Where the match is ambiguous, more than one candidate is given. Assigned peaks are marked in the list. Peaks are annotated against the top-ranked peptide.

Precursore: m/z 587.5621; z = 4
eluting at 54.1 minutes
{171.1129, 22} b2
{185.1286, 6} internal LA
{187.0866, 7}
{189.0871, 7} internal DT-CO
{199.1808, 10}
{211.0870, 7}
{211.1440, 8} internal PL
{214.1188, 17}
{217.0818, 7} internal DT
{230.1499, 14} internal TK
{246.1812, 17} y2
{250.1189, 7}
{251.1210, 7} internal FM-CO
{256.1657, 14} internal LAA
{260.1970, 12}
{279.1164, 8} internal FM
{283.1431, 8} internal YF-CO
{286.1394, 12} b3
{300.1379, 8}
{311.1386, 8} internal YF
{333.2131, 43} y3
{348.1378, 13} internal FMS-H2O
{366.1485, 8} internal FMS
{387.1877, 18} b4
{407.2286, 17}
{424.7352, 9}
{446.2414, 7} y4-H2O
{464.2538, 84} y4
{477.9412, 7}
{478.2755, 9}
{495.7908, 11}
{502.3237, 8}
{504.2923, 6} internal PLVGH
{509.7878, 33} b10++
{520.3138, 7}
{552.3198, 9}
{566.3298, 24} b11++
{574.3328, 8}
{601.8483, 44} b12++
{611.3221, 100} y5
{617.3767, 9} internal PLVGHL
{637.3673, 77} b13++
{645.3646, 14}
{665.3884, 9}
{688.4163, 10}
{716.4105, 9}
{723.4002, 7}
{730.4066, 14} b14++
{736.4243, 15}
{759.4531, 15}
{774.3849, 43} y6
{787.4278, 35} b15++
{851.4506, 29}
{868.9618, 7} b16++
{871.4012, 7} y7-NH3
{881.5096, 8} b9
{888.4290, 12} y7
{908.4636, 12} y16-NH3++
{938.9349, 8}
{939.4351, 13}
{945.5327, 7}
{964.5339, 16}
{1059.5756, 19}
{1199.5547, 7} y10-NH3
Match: GIDTKPLVGHLAAWNYFMSVK
Estimated probability: 99%
PTMs: none | Molecular formula: C110H167N27O28S | Precursor error: -0.1 ppm | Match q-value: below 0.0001 | Order taken from the database: G1-I2, K5-G9, V20-K21
Probably mixed in: GGVFSNSM[Oxidation]IDAYIELK [z=3] - 214.1188 b3, 260.1970 y2, 502.3237 y4, 665.3884 y5, 736.4243 y6, 851.4506 y7, 964.5339 y8

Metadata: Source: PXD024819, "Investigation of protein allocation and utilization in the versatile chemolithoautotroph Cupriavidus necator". Sample organism: Cupriavidus necator H16. Bead-beating lysis in urea/TEAB, DTT reduction, chloroacetamide alkylation, Lys-C and trypsin digestion, SPE cleanup; nanoLC C18 (50 cm) 90 min gradient on Q Exactive HF, data-dependent top-8 acquisition, label-free. Sample details: strain: H16 (DSM 428); genome: GCA_000009285.2; material: whole cells; setting: chemostat steady state; medium: minimal medium, ammonium limitation (fructose carbon source); dilution rate: 0.25 per hour. Protein digestion was performed with trypsin. Acquired on Q Exactive HF with HCD.